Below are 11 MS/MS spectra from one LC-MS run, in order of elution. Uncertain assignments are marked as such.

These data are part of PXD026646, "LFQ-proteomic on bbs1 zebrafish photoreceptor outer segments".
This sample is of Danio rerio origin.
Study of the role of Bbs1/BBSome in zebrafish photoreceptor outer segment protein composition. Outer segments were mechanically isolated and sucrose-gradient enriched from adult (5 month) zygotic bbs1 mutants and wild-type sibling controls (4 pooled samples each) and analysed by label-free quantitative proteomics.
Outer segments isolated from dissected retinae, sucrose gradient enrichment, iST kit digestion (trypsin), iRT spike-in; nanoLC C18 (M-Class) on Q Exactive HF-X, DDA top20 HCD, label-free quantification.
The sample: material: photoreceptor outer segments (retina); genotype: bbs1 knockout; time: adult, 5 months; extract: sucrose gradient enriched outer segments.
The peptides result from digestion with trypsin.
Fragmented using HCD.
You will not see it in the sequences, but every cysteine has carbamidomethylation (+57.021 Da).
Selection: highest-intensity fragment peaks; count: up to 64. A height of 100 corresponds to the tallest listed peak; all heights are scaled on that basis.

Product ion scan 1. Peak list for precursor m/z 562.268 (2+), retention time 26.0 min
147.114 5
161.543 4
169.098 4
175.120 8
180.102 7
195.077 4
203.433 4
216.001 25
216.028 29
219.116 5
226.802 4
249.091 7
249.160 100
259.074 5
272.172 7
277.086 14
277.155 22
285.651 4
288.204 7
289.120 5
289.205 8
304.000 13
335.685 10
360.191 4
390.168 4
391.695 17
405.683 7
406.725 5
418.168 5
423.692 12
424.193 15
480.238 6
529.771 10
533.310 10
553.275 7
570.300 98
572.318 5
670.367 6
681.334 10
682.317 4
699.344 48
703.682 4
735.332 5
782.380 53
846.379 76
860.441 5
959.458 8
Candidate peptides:
- YIM[Oxidation]EPNSPR via the M+1 peak 99%
Modified residues: oxidation on M3
From protein: C-terminal-binding protein 2 (ctbp2a, A0AB32T658)
Position in protein: 274-282
Stretches of unproven order: P5-S7
Fragment annotation:
* 175.12 = y_1
* 249.09 = int(M[Oxidation]E-CO)
* 249.16 = a_2
* 259.07 = int(M[Oxidation]E-H2O)
* 272.17 = y_2
* 277.09 = int(M[Oxidation]E)
* 277.16 = b_2
* 285.65 = y_5++
* 360.19 = b_3-CH4SO
* 390.17 = int(IM[Oxidation]E)
* 391.70 = y_7-CH4SO++
* 423.69 = y_7++
* 424.19 = b_3
* 480.24 = y_8++
* 529.77 = precursor-CH4SO++
* 553.28 = y_5-NH3
* 570.30 = y_5
* 681.33 = y_6-H2O
* 682.32 = y_6-NH3
* 699.34 = y_6
* 782.38 = y_7-CH4SO
* 846.38 = y_7
* 959.46 = y_8

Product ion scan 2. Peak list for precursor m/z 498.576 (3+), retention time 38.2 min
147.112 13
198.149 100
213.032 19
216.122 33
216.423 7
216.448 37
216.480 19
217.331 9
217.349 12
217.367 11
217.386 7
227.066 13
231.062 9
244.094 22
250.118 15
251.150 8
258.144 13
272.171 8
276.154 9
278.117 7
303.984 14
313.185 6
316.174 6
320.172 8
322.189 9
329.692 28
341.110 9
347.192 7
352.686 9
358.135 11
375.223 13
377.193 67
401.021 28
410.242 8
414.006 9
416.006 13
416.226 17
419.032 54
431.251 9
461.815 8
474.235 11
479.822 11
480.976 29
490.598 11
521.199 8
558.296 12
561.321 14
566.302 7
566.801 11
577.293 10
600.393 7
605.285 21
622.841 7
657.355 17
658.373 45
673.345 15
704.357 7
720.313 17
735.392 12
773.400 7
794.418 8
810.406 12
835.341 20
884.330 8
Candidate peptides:
- RYGPMDDPSVVEK via the M+1 peak 99%
Modified residues: none
From protein: Glutathione peroxidase (gpx4b, A0A8M1N743)
Position in protein: 173-185
Stretches of unproven order: R1-Y2, P4-M5, S9-V10
Fragment annotation:
* 147.11 = y_1
* 258.14 = y_2-H2O
* 276.15 = y_2
* 320.17 = b_2
* 329.69 = y_6++
* 375.22 = y_3
* 377.19 = b_3
* 561.32 = y_5
* 577.29 = a_5
* 605.29 = b_5
* 658.37 = y_6
* 720.31 = b_6
* 773.40 = y_7
* 835.34 = b_7

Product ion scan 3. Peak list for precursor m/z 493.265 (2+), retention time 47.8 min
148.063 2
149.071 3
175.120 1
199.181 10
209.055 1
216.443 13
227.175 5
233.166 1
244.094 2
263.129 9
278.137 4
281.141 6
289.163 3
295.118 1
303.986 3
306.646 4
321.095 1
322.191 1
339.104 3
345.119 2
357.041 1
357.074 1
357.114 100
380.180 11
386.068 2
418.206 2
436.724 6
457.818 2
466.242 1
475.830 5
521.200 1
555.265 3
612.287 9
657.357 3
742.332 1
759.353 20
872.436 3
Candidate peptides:
- ILFGHENR 99%
Modified residues: none
Termini: one end was not made by the enzyme
Stretches of unproven order: none
Fragment annotation:
* 175.12 = y_1
* 199.18 = a_2
* 227.18 = b_2
* 278.14 = y_4++
* 289.16 = y_2
* 306.65 = y_5++
* 380.18 = y_6++
* 418.21 = y_3
* 436.72 = y_7++
* 555.27 = y_4
* 612.29 = y_5
* 742.33 = y_6-NH3
* 759.35 = y_6
* 872.44 = y_7

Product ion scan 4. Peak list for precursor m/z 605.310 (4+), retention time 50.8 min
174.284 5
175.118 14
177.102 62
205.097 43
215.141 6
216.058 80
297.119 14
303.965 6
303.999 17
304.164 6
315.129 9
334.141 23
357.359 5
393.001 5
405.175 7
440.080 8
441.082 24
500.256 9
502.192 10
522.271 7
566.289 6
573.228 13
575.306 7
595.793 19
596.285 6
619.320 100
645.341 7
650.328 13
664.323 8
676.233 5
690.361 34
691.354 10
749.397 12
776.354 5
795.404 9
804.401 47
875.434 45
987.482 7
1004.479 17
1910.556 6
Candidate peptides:
- IHVGDQVVEINGEQTQGISHTR via the M+1 peak 90%
Modified residues: none
From protein: Membrane-associated guanylate kinase, WW and PDZ domain-containing protein 3 isoform X1 (magi3b, A0AC58JVU9)
Position in protein: 1051-1072
Stretches of unproven order: I1-D5, V8-I10, N11-I18, S19-T21
Fragment annotation:
* 175.12 = y_1
* 500.26 = y_4
* 522.27 = b_5
* 650.33 = b_6
* 664.32 = y_12++
* 749.40 = b_7

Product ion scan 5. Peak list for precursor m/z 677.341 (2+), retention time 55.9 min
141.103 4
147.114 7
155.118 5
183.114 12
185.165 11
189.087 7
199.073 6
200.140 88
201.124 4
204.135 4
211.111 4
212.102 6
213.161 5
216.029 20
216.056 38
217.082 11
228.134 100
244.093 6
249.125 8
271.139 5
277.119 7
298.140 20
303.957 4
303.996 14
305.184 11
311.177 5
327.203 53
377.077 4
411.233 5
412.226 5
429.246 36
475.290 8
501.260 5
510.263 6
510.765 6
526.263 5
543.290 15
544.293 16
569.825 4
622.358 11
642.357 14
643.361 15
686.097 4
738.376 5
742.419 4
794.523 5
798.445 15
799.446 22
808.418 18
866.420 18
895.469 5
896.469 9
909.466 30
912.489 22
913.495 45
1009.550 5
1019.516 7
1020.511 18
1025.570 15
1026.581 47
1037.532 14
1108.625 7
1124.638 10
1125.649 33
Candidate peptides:
- DTVQTADFGLTGK via the M+1 peak 99%
Modified residues: none
From protein: Complex I assembly factor ACAD9, mitochondrial (acad9, Q1ED16)
Position in protein: 483-495
Stretches of unproven order: D1-T2, A6-D7, G9-L10
Fragment annotation:
* 147.11 = y_1
* 189.09 = a_2
* 199.07 = b_2-H2O
* 204.14 = y_2
* 217.08 = b_2
* 298.14 = b_3-H2O
* 305.18 = y_3
* 475.29 = y_5
* 510.26 = y_10-H2O++
* 510.77 = y_10-H2O++ isotope
* 622.36 = y_6
* 808.42 = y_8
* 909.47 = y_9
* 1019.52 = y_10-H2O
* 1020.51 = y_10-NH3
* 1037.53 = y_10

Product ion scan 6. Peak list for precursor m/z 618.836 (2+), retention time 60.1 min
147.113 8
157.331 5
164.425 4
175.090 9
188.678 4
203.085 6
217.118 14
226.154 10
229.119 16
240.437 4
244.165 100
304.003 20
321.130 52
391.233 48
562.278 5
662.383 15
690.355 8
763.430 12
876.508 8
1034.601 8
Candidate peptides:
- MASALTPAIYAK 90%
Modified residues: none
From protein: Creatine kinase S-type, mitochondrial (ckmt2a, A0A2R9YJH5)
Position in protein: 63-74
Termini: one end was not made by the enzyme
Stretches of unproven order: M1-A2, S3-A4, P7-A11
Fragment annotation:
* 147.11 = y_1
* 175.09 = a_2
* 203.09 = b_2
* 662.38 = y_6
* 763.43 = y_7
* 876.51 = y_8
* 1034.60 = y_10

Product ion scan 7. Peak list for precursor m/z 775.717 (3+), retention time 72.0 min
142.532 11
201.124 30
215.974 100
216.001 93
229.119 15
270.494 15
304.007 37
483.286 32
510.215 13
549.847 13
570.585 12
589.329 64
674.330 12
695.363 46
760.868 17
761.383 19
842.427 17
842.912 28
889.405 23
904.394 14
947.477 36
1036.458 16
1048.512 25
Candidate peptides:
- EVSDPLYMPDPDPNRIPVNR via the M+1 peak 90%
Modified residues: none
From protein: DCC-interacting protein 13-alpha (appl1, A0A8M9PV15)
Position in protein: 256-275
Stretches of unproven order: E1-V2, S3-D4, P5-L6, Y7-M8, P9-D10, P11-D12, P13-R20
Fragment annotation:
* 201.12 = a_2
* 229.12 = b_2
* 483.29 = y_8++
* 510.22 = b_5-H2O
* 589.33 = y_10++
* 695.36 = y_12++
* 842.43 = y_14++
* 947.48 = y_16++
* 1048.51 = y_18++

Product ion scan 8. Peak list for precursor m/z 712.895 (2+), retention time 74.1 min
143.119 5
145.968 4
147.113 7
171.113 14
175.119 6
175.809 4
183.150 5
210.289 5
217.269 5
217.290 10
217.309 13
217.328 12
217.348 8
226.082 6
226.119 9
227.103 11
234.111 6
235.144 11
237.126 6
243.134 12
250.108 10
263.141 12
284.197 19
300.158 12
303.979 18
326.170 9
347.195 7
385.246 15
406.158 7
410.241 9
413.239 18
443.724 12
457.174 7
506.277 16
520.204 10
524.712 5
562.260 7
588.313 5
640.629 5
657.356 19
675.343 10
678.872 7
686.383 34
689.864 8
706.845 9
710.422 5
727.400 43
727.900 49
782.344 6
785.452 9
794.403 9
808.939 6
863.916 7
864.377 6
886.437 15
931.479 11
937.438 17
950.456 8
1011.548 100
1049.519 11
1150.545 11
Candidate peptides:
- LGLEPEVPLETAR via the M+1 peak 99%
Modified residues: none
From protein: Transporter (slc6a16b, F1Q9B5)
Position in protein: 21-33
Stretches of unproven order: L1-G2, P5-E6, P8-A12
Fragment annotation:
* 143.12 = a_2
* 171.11 = b_2
* 175.12 = y_1
* 284.20 = b_3
* 326.17 = int(PEV)
* 385.25 = a_4
* 413.24 = b_4
* 506.28 = y_9++
* 686.38 = y_6
* 785.45 = y_7
* 1011.55 = y_9

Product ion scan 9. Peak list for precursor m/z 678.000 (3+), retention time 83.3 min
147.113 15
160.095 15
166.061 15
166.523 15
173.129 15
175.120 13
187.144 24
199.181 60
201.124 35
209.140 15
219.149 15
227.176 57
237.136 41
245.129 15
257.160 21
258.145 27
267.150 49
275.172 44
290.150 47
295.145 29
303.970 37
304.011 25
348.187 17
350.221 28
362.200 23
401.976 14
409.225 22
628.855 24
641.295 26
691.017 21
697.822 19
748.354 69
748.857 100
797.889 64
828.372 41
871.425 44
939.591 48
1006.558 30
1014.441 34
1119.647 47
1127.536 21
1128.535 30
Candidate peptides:
- AAFFVTLDDTEQRFDQK via the M+1 peak 90%
Modified residues: none
From protein: Carnitine palmitoyltransferase 1Aa (Liver) isoform X1 (cpt1aa, A0AC58FZ10)
Position in protein: 416-432
Stretches of unproven order: A1-F3, T6-L7, D8-D15
Fragment annotation:
* 147.11 = y_1
* 257.16 = y_2-H2O
* 258.15 = y_2-NH3
* 275.17 = y_2
* 290.15 = b_3
* 641.30 = y_10++
* 748.35 = y_12++
* 748.86 = y_12++ isotope
* 797.89 = y_13++
* 871.43 = y_14++

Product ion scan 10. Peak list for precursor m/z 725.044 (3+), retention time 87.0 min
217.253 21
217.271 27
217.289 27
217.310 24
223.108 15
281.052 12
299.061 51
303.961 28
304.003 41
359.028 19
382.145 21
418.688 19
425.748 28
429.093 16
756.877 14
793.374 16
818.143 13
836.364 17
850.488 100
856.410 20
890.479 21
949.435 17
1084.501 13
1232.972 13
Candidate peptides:
- SFM[Oxidation]LTVVADNEVPLASGIHR via the M+1 peak 60%
Fragment annotation:
* 382.15 = b_3
* 425.75 = y_8++
* 850.49 = y_8

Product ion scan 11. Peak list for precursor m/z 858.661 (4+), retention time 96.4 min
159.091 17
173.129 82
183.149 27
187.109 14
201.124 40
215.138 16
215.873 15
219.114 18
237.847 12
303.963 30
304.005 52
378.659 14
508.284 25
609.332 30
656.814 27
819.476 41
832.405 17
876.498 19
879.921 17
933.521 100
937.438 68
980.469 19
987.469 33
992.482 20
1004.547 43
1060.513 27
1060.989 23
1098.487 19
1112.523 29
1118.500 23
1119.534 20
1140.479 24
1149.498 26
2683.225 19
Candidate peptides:
- SILNNGHSFQVDFVDDDNSSTLAGGPITGIYR plus a sodium ion in place of a proton (+21.982 Da), site not determined 40%
Fragment annotation:
* 173.13 = a_2
* 201.12 = b_2
* 215.14 = int(TL)
* 508.28 = y_4
* 609.33 = y_5
* 656.81 = b_12++
* 819.48 = y_7
* 876.50 = y_8
* 879.92 = y_17++
* 933.52 = y_9
* 937.44 = y_18++
* 1004.55 = y_10
* 1060.51 = y_20++
* 1098.49 = b_20-H2O++
* 1149.50 = b_21-NH3++